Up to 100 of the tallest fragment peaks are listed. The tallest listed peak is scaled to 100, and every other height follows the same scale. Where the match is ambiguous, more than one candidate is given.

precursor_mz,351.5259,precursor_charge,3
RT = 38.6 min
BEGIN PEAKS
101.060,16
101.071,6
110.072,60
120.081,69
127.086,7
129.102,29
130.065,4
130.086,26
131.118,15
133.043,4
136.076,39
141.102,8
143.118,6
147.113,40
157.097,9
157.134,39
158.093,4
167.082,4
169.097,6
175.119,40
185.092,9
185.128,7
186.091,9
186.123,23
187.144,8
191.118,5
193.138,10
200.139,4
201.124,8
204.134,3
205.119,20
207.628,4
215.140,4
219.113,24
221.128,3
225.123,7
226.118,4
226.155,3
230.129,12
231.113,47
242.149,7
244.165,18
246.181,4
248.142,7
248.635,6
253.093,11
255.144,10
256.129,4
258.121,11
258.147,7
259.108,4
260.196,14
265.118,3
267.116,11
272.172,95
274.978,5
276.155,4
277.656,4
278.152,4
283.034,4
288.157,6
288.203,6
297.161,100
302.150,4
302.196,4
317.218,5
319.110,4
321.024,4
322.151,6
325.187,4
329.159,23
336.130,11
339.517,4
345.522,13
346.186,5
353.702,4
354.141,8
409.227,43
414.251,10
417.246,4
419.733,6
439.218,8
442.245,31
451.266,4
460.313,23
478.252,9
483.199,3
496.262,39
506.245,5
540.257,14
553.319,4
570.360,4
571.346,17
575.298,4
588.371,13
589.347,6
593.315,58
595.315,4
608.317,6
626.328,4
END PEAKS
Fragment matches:
101.071  a1
110.072  Imm-H
120.081  Imm-F
157.097  internal PS-CO
157.134  internal AI-CO
158.093  y1-NH3
167.082  internal PS-H2O
175.119  y1
185.092  internal PS
185.128  internal AI
191.118  internal FA-CO
205.119  y3^2+
219.113  internal FA
248.142  a2
248.635  y4^2+
255.144  y2-NH3
258.121  b2-H2O
259.108  b2-NH3
272.172  y2
288.157  y5-H2O^2+
297.161  y5^2+
322.151  internal PSH
329.159  b3-H2O
345.522  prec-H2O^3+
353.702  y6^2+
409.227  y3
442.245  b4-H2O
478.252  y4-H2O
496.262  y4
575.298  y5-H2O
593.315  y5
626.328  b6-H2O
Best match: QFAIPSHPR, confident, 99%
Modified residues: none; Error: -0.4 ppm; Explained intensity: 55%; Cleavages seen: 6 of 8; Species: Mus musculus; Order not shown by the fragments: Q1-A3

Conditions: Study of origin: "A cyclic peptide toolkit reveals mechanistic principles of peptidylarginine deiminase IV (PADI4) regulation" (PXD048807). Sample: Mus musculus. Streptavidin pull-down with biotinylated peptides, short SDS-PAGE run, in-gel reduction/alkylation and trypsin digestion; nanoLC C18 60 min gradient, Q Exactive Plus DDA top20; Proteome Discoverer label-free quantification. The sample: strain: E14 mouse embryonic stem cells; material: cell lysate; genotype: stable expression of human PADI4; extract: cyclic peptide pull-down. Enzyme used for proteolysis: trypsin. For these spectra the fragmentation method was HCD.